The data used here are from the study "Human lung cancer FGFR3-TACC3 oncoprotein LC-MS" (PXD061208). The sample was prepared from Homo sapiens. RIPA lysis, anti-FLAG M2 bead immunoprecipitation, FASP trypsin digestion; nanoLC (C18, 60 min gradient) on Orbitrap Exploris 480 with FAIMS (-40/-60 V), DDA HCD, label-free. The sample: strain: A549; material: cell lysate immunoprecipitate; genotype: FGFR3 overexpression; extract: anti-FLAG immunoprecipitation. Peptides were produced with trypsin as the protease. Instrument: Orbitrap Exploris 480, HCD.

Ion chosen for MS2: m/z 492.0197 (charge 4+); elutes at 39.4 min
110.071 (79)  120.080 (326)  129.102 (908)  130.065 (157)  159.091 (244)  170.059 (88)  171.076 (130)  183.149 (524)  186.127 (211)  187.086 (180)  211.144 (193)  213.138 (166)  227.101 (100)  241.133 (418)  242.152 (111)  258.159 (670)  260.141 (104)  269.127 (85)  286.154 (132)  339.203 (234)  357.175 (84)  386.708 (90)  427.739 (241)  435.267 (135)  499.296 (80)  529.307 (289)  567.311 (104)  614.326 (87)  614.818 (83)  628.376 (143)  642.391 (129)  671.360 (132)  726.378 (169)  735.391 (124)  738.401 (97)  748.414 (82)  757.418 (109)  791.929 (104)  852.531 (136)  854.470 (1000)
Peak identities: y_4 at 529.31, y_5 at 628.38, y_6 at 757.42, y_7 at 854.47, y_7(2+) at 427.74, y_10(2+) at 614.82, y_11(2+) at 671.36, y_12(2+) at 735.39, y_13(2+) at 791.93, b_2 at 286.15, y_1-H2O at 129.10, y_12-H2O(2+) at 726.38, a_2 at 258.16, internal PL-CO at 183.15, internal PL at 211.14, internal PE at 227.10, internal MK at 260.14, internal PLQ at 339.20, internal QID at 357.18, internal PLQID at 567.31, imm(W) at 159.09
Call: WVPLQIDMKPEVPREK (99%)
Mods: none | Formula: C90H145N23O24S | Monoisotopic mass: 1964.0554 Da | Precursor mass error: -2.9 ppm | Cleavages seen: 9 of 15 | From protein: La-related protein 1 (LARP1, Q6PKG0) | Residues: 252-267 | Species: Homo sapiens | Order not fixed by the main ion series: W1-V2, D7-K9, P13-K16